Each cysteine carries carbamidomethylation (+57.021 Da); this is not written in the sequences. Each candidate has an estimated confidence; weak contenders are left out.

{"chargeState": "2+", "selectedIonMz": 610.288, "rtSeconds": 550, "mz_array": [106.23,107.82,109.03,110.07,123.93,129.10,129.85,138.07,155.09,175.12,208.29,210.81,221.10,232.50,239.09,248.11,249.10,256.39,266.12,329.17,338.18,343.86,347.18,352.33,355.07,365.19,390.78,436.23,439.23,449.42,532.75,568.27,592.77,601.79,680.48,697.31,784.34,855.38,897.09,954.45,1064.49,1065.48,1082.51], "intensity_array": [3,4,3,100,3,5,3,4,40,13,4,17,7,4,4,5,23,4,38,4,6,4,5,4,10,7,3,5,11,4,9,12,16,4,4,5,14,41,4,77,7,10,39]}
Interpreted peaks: {"imm H": 110.07, "y1": 175.12, "b2-H2O": 248.11, "b2-NH3": 249.10, "b2": 266.12, "y2": 338.18, "b3-H2O": 347.18, "b3": 365.19, "b4": 436.23, "y3": 439.23, "y9-H2O 2+": 532.75, "y4": 568.27, "y5": 697.31, "y6": 784.34, "y7": 855.38, "y8": 954.45, "y9-H2O": 1064.49, "y9-NH3": 1065.48, "y9": 1082.51}
Potential peptides:
1) HQVASEETYR - 0.99
Theoretical neutral mass: 1218.5629 Da
Share of listed intensity explained: 73%
Measured neutral mass: 1218.561 Da
Order not fixed by the main ion series: none

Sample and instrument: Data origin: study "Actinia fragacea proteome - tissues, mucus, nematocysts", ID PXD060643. Sample from Actinia fragacea. Recorded for this sample: extract: SDT buffer protein extract, trypsin digest. The proteins had been digested by trypsin. What were the spectra measured on? Q Exactive HF.